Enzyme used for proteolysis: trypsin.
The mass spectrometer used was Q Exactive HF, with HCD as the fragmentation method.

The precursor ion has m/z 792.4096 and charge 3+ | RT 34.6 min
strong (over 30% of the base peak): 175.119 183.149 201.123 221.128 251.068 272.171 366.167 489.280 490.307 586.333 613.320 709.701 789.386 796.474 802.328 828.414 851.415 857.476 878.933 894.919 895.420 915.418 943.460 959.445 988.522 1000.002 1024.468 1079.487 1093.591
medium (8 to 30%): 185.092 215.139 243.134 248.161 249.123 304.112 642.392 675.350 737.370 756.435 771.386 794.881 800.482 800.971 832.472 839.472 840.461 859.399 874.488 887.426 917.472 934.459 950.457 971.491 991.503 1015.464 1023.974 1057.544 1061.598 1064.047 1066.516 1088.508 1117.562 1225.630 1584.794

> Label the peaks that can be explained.
  248.16 y2
  851.42 y7
  1225.63 y10
  613.32 y10++
  1584.79 y13
  828.41 y14++
  878.93 y15++
  1000.00 y17++
  1064.05 y18++
  709.70 y18+++
  249.12 b2
  490.31 b4
  991.50 b17-H2O++
  221.13 a2

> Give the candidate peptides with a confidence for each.
1) TFKLETAPFDARFPYTNQTK (high)